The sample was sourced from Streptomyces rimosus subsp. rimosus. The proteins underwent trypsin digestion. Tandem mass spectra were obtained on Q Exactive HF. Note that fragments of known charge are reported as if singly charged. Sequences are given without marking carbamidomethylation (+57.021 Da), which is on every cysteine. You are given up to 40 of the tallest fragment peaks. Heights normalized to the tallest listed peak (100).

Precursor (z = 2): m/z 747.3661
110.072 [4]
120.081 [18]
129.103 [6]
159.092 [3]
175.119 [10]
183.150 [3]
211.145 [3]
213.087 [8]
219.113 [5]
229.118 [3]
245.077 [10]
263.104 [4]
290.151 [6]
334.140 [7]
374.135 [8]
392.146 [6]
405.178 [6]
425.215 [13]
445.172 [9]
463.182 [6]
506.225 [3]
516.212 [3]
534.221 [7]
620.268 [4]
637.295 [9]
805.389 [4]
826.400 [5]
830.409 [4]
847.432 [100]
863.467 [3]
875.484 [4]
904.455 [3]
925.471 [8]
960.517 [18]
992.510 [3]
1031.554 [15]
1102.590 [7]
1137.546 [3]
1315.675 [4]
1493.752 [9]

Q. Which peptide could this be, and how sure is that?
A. EDFAALPLPDSYR
Certainty: almost certain
Not ruled out: nothing close

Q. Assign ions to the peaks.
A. 120.081 (F immonium), 175.119 (y1), 183.150 (internal LP-CO), 211.145 (internal LP), 213.087 (internal PD), 219.113 (internal FA), 245.077 (b2), 263.104 (internal DF), 290.151 (internal FAA), 334.140 (internal DFA), 374.135 (b3-H2O), 392.146 (b3), 405.178 (internal DFAA), 425.215 (y3), 445.172 (b4-H2O), 463.182 (b4), 506.225 (a5), 516.212 (b5-H2O), 534.221 (b5), 620.268 (y5-NH3), 637.295 (y5), 830.409 (y7-NH3), 847.432 (y7), 960.517 (y8), 1031.554 (y9), 1102.590 (y10)

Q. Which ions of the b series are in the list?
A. b2, b3, b4 and b5.